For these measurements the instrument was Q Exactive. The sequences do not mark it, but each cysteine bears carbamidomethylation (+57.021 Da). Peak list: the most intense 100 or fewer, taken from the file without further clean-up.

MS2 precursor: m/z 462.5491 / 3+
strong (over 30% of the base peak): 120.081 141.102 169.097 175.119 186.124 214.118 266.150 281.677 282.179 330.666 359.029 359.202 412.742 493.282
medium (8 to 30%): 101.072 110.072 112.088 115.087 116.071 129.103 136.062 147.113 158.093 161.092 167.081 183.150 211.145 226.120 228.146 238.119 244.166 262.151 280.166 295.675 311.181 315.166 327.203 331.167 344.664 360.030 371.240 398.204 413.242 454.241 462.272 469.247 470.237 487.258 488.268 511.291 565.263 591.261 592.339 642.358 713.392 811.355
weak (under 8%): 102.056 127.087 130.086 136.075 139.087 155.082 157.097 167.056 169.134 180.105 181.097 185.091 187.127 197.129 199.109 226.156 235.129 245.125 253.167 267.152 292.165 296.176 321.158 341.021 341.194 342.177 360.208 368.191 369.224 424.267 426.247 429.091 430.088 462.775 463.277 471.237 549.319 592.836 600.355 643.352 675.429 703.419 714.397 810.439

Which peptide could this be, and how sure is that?
RAT[Phospho]LS[Phospho]PLQPSR, probability 0.99

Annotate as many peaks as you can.
mz,ion
175.119,y1+
262.151,y2+
359.202,y3+
180.105,y3++
487.258,y4+
600.355,y5+
228.146,b2+
158.093,y1-NH3+
245.125,y2-NH3+
341.194,y3-H2O+
342.177,y3-NH3+
469.247,y4-H2O+
470.237,y4-NH3+
235.129,y4-H2O++
292.165,y5-NH3++
311.181,b3-H3PO4+
424.267,b4-H3PO4+
591.261,b5-H3PO4+
344.664,b6-H3PO4++
101.072,imm. Q
112.088,imm. R-NH3
360.208,y3+ isotope
471.237,y4-NH3+ isotope
488.268,y4+ isotope

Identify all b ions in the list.
b2.

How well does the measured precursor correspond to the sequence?
The calculated m/z comes out at 462.5495, for an error of -0.8 ppm.